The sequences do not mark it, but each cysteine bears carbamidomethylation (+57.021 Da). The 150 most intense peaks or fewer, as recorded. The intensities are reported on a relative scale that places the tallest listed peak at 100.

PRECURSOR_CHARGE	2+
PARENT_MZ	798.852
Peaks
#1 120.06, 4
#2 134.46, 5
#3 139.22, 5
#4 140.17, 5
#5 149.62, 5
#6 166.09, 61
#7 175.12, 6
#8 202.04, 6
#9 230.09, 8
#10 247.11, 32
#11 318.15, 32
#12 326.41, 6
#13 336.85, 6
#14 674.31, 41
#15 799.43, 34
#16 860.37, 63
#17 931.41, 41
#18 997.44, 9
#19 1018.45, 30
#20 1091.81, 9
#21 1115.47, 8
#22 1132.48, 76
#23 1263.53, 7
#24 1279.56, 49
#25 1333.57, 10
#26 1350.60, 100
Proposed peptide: VM[+15.9949]AFNSAGEGPESER (secure)
PTMs: oxidation on M2; Chemical formula: C65H101N19O26S; Cleavages seen: 8 of 14; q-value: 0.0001; Neutral mass: 1595.689 Da; Order taken from the database: V1-M2, G8-E9, G10-E14
Ion assignments: 175.12 -> y1, 674.31 -> y6, 860.37 -> y8, 931.41 -> y9, 1018.45 -> y10, 1132.48 -> y11, 1279.56 -> y12, 1350.60 -> y13, 247.11 -> b2, 318.15 -> b3, 1115.47 -> y11-NH3, 1333.57 -> y13-NH3

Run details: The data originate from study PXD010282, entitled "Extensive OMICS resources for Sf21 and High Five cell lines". The study covers Spodoptera frugiperda and Trichoplusia ni. Conditions of this sample: strain: High Five; material: cells; extract: tryptic peptides, high pH reversed-phase prefractionated; method: MaxQuant Andromeda peak list, HCD FTMS. Proteolysis: trypsin. Processing: isotope clusters collapsed and converted to charge 1; other peaks left as measured.